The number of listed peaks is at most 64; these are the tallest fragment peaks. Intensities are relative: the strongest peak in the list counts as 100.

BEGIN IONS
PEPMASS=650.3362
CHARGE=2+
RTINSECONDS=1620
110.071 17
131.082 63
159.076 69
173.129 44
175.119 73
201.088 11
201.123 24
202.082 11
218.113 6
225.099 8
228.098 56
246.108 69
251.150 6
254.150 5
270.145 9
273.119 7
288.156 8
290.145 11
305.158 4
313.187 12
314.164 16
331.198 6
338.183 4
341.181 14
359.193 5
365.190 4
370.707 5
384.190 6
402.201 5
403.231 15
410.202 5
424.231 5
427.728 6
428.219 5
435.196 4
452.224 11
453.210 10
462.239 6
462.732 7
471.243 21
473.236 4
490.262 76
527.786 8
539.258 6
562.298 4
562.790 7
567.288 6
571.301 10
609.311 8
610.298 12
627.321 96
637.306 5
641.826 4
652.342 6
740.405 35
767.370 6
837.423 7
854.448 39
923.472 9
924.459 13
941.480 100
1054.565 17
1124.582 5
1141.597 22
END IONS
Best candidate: SASLSNLHSLDR (confidence 99%)
Modifications: none | Calculated mass: 1298.6579 Da | Matched intensity: 91% | Backbone bonds with an ion: 10 of 11 | Precursor neutral mass: 1298.658 Da
Marked peaks:
* 175.119 = y1+ +R
* 290.145 = y2+ +D
* 403.231 = y3+ +L
* 490.262 = y4+ +S
* 627.321 = y5+ +H
* 740.405 = y6+ +L
* 370.707 = y6++
* 854.448 = y7+ +N
* 427.728 = y7++
* 941.480 = y8+ +S
* 471.243 = y8++
* 1054.565 = y9+ +L
* 527.786 = y9++
* 1141.597 = y10+ +S
* 571.301 = y10++
* 159.076 = b2+ +SA
* 246.108 = b3+ +S
* 359.193 = b4+ +L
* 273.119 = y2-NH3+
* 473.236 = y4-NH3+
* 609.311 = y5-H2O+
* 610.298 = y5-NH3+
* 837.423 = y7-NH3+
* 923.472 = y8-H2O+
* 924.459 = y8-NH3+
* 462.239 = y8-H2O++
* 462.732 = y8-NH3++
* 562.298 = y10-H2O++
* 562.790 = y10-NH3++
* 228.098 = b3-H2O+
* 341.181 = b4-H2O+
* 131.082 = a2+
* 218.113 = a3+
* 331.198 = a4+
* 641.826 = parent-NH3++
* 173.129 = SL-CO internal
* 201.123 = SL internal
* 202.082 = SN internal
* 225.099 = HS internal
* 251.150 = LH internal
* 270.145 = SLS-H2O internal
* 288.156 = SLS internal
* 338.183 = LHS internal
* 365.190 = NLH internal
* 402.201 = SLSN internal
* 452.224 = SNLH internal
* 453.210 = HSLD internal
* 110.071 = immonium H

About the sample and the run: Experimental condition: run type: standard. MS2 fragmentation method: HCD. Source: synthetic peptides.